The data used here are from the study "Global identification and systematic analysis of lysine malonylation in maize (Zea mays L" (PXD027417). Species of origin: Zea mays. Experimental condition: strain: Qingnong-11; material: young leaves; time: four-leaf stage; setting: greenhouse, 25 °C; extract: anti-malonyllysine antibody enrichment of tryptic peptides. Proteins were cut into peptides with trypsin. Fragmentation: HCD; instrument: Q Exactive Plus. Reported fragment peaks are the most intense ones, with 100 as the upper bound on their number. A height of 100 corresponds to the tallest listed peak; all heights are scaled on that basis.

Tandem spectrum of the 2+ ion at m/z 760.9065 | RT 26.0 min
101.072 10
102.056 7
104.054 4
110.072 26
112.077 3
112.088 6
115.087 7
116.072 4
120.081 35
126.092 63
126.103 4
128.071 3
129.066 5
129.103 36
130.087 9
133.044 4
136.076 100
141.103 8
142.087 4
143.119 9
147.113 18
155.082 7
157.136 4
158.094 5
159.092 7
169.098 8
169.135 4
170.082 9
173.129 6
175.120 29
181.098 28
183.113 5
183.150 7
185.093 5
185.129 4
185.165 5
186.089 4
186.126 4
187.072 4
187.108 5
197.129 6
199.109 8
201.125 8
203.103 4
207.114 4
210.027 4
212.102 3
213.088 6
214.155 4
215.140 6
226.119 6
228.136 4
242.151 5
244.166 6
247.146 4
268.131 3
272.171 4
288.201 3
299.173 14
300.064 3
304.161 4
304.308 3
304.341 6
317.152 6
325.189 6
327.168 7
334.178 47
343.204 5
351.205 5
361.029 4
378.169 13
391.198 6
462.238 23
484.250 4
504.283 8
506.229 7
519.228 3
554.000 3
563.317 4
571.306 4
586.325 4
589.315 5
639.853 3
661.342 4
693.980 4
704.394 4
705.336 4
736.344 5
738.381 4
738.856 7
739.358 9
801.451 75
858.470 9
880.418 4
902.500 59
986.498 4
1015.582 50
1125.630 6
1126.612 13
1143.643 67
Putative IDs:
* YK[Malonyl]QITPSILSER [0.99]
Mods: malonylation on K2; Chemical formula: C67H109N17O23; Error: +6.7 ppm; Intensity explained: 43%; Cleavages seen: 9 of 11; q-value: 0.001
Assigned peaks:
* 175.120 = y1
* 304.161 = y2
* 391.198 = y3
* 504.283 = y4
* 704.394 = y6
* 801.451 = y7
* 902.500 = y8
* 1015.582 = y9
* 1143.643 = y10
* 378.169 = b2
* 506.229 = b3
* 158.094 = y1-NH3
* 1125.630 = y10-H2O
* 1126.612 = y10-NH3
* 563.317 = y10-H2O²⁺
* 325.189 = internal QIT-H2O
* 343.204 = internal QIT
* 101.072 = Imm-Q
* 102.056 = Imm-E
* 112.088 = Imm-R-NH3
* 136.076 = Imm-Y